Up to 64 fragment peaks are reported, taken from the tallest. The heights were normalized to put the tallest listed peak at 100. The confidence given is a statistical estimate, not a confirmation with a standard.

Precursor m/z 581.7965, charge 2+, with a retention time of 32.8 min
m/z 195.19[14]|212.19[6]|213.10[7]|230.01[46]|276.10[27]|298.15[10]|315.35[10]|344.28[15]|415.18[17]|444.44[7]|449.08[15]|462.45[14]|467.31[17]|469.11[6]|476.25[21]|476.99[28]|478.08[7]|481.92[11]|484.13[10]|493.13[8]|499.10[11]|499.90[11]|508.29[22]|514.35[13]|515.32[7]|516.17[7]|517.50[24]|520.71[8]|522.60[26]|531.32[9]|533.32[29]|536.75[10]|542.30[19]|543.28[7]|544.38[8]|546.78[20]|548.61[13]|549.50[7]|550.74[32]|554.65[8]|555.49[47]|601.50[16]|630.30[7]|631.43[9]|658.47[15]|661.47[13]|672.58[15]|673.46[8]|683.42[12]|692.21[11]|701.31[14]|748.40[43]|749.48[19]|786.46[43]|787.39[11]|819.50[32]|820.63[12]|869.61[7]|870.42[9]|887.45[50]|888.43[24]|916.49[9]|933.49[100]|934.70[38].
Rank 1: TQNASKAWKE
Probability correct: 99%
Alternative assignments: none close
PTMs: none; Formula: C50H79N15O17; Matched intensity: 46%; Cleavages seen: 8 of 9; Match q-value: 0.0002; Order taken from the database: K9-E10
Interpreted peaks:
276.10 → y2
533.32 → y4
661.47 → y5
748.40 → y6
819.50 → y7
933.49 → y8
467.31 → y8(2+)
531.32 → y9(2+)
230.01 → b2
344.28 → b3
415.18 → b4
630.30 → b6
701.31 → b7
887.45 → b8
916.49 → y8-17
212.19 → b2-18
213.10 → b2-17
484.13 → b5-18
683.42 → b7-18
870.42 → b8-17
749.48 → y6 13C
820.63 → y7 13C
888.43 → b8 13C

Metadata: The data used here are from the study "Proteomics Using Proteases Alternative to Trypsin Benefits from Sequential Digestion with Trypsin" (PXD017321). The sample is from Schizosaccharomyces pombe OY26. Recorded for this sample: strain: oy26; material: whole cell lysate; extract: in-gel digest with GluC. The peptides come from proteins digested with Glu-C. The spectra come from LTQ Orbitrap Elite, and fragmentation was by CID. Fragments were measured at unit resolution, so match them within 0.5 m/z.